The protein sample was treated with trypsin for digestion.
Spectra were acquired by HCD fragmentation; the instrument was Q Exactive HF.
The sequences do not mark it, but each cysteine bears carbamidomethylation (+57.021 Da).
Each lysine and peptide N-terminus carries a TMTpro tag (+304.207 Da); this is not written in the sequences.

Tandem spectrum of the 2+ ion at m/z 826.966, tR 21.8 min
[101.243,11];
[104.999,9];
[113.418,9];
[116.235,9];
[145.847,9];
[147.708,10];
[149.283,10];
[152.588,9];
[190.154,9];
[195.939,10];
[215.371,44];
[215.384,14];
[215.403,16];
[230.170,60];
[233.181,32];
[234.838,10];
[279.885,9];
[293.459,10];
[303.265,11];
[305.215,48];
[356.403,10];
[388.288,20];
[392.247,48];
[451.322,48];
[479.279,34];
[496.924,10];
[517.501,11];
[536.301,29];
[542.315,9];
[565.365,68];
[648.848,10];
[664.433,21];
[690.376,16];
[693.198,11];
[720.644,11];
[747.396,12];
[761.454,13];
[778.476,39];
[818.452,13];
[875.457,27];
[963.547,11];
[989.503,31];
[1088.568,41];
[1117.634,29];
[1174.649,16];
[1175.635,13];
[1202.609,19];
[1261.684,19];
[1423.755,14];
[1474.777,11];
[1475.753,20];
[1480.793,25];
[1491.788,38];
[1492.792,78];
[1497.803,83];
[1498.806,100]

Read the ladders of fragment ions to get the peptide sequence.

The precursor at m/z 826.966, charge 2+, has a neutral mass of 1651.917 Da.

y series read C-terminus first; origin at water plus a proton (19.018):
y1 451.322: +432.304 = K(+304.21)
y2 565.365: +114.043 = N
y3 664.433: +99.068 = V
y4 778.476: +114.043 = N
y6 963.547: +185.071 = a mass that would fit A + N, or G + Q
y8 1117.634: +154.087 = a mass that would fit G + P
y9 1174.649: +57.015 = G
y10 1261.684: +87.035 = S
Remaining mass between the last y ion and MH+: 391.24 = S with the terminal +304.21

From the N-terminus, the b series, with one proton (1.007) as its origin:
b1 392.247: +391.240 = S with the terminal +304.21
b2 479.279: +87.032 = S
b3 536.301: +57.022 = G
b5 690.376: +154.075 = a mass that would fit G + P
b6 747.396: +57.020 = G
b7 875.457: +128.061 = Q
b8 989.503: +114.046 = N
b9 1088.568: +99.065 = V
b10 1202.609: +114.041 = N
MH+ less water exceeds the last b ion by 432.31, corresponding to K(+304.21)

Partial sequence: SSG{154.075}GQNVNK.

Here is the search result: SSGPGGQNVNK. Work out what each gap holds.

- PG: calculated 154.074, observed 154.075
Whole peptide: calculated 1651.914 Da, measured 1651.917.

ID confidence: 99%
Fragment ions: 305.215 = tag ion; 392.247 = b1; 451.322 = y1; 479.279 = b2; 536.301 = b3; 565.365 = y2; 664.433 = y3; 690.376 = b5; 747.396 = b6; 761.454 = y4-NH3; 778.476 = y4; 818.452 = p-NH3++; 875.457 = b7; 963.547 = y6; 989.503 = b8; 1088.568 = b9; 1117.634 = y8; 1174.649 = y9; 1202.609 = b10; 1261.684 = y10